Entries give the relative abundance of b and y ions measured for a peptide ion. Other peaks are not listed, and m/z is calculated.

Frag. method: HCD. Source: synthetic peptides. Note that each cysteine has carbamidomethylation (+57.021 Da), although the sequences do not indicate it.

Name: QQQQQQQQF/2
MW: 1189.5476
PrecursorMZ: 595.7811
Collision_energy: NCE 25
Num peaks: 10
166.086 24 y1
257.124 80 b2
294.145 63 y2
385.183 93 b3
422.203 20 y3
513.242 100 b4
550.262 12 y4
641.300 72 b5
769.359 57 b6
897.417 46 b7

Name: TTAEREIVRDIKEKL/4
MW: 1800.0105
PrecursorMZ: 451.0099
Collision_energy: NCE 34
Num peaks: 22
132.102 21 y1
203.103 19 b2
260.197 26 y2
315.713 16 y5(2+)
389.239 7 y3
451.277 2 y7(2+)
466.952 6 y11(3+)
471.600 2 b12(3+)
500.811 4 y8(2+)
509.967 11 y12(3+)
514.614 1 b13(3+)
517.334 14 y4
528.793 3 b9(2+)
533.646 100 y13(3+)
557.353 3 y9(2+)
567.328 87 y14(3+)
586.307 18 b10(2+)
621.874 2 y10(2+)
630.419 2 y5
706.896 15 b12(2+)
745.445 1 y6
771.418 3 b13(2+)

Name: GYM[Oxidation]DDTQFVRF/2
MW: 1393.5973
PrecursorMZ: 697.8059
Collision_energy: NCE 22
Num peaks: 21
166.086 6 y1
221.092 14 b2
322.187 86 y2
368.127 21 b3
421.256 26 y3
483.154 9 b4
568.324 43 y4
587.763 100 y9(2+)
598.181 13 b5
615.266 32 b10(2+)
669.295 10 y10(2+)
696.383 24 y5
699.229 12 b6
797.430 26 y6
827.288 12 b7
912.457 22 y7
974.356 13 b8
1027.484 70 y8
1073.424 27 b9
1174.520 29 y9
1229.526 3 b10

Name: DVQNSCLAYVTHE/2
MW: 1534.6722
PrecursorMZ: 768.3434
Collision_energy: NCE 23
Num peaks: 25
148.060 1 y1
215.103 39 b2
285.119 23 y2
343.161 48 b3
386.167 48 y3
457.204 20 b4
485.235 70 y4
496.729 2 y8(2+)
540.245 2 y9(2+)
544.236 29 b5
648.299 82 y5
661.296 100 y11(2+)
694.817 1 b12(2+)
704.267 4 b6
710.830 4 y12(2+)
719.336 65 y6
817.351 9 b7
832.420 33 y7
888.388 17 b8
992.451 48 y8
1051.451 11 b9
1079.483 56 y9
1150.520 4 b10
1193.526 76 y10
1321.584 11 y11

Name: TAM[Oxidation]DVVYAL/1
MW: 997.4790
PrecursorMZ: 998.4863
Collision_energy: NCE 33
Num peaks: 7
173.092 6 b2
320.127 14 b3
435.154 100 b4
534.223 76 b5
633.291 33 b6
796.355 8 b7
867.392 5 b8

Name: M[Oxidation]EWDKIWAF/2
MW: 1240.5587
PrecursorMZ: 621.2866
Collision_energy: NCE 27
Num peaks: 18
166.086 100 y1
237.123 76 y2
277.085 37 b2
410.189 2 b6(2+)
423.203 13 y3
463.165 20 b3
483.248 4 y7(2+)
503.229 19 b7(2+)
538.747 54 b8(2+)
578.192 15 b4
664.382 8 y5
706.286 12 b5
779.409 22 y6
819.371 56 b6
965.488 41 y7
1005.450 52 b7
1076.487 38 b8
1094.531 6 y8

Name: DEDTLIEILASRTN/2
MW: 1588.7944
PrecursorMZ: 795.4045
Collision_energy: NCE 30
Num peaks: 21
133.061 5 y1
234.108 13 y2
245.077 18 b2
360.104 19 b3
390.210 20 y3
461.151 45 b4
477.242 39 y4
548.279 65 y5
574.235 34 b5
661.363 68 y6
687.320 19 b6
774.447 44 y7
816.362 19 b7
903.489 100 y8
929.446 10 b8
1016.573 75 y9
1042.530 4 b9
1129.658 16 y10
1230.705 8 y11
1345.732 4 y12
1356.701 8 b12

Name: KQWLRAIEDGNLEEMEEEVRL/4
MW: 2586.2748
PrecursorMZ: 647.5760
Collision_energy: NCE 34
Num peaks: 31
132.102 13 y1
222.124 2 b3(2+)
257.161 4 b2
288.203 24 y2
387.271 30 y3
443.240 1 b3
448.777 4 b7(2+)
453.223 5 y7(2+)
513.298 8 b8(2+)
516.314 29 y4
556.324 2 b4
570.812 14 b9(2+)
599.322 16 b10(2+)
645.357 57 y5
656.344 100 b11(2+)
712.886 38 b12(2+)
774.399 49 y6
777.407 27 b13(2+)
783.462 2 b6
841.928 25 b14(2+)
896.547 4 b7
905.440 24 y7
907.449 7 b15(2+)
1016.486 5 y17(2+)
1025.589 3 b8
1034.482 18 y8
1036.491 4 b17(2+)
1140.616 3 b9
1163.525 3 y9
1197.637 2 b10
1311.680 3 b11

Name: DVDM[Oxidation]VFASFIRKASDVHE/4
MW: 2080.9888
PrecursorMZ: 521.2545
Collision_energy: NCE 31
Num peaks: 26
148.060 5 y1
215.103 32 b2
285.119 26 y2
330.130 11 b3
384.188 26 y3
401.216 2 y10(3+)
430.226 7 y11(3+)
453.905 5 y12(3+)
471.244 3 y8(2+)
477.165 17 b4
499.215 1 y4
502.928 16 y13(3+)
527.786 11 y9(2+)
535.951 8 y14(3+)
576.233 10 b5
584.963 10 y15(3+)
586.247 4 y5
601.320 16 y10(2+)
623.305 31 y16(3+)
644.836 48 y11(2+)
657.284 2 y6
680.354 90 y12(2+)
723.302 2 b6
753.889 100 y13(2+)
785.379 1 y7
803.423 62 y14(2+)

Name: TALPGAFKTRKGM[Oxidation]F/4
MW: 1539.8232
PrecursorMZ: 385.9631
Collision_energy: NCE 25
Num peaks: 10
166.086 3 y1
173.092 11 b2
286.176 2 b3
419.225 100 y11(3+)
442.245 3 y7(2+)
456.920 11 y12(3+)
515.779 4 y8(2+)
551.297 4 y9(2+)
579.808 18 y10(2+)
628.334 57 y11(2+)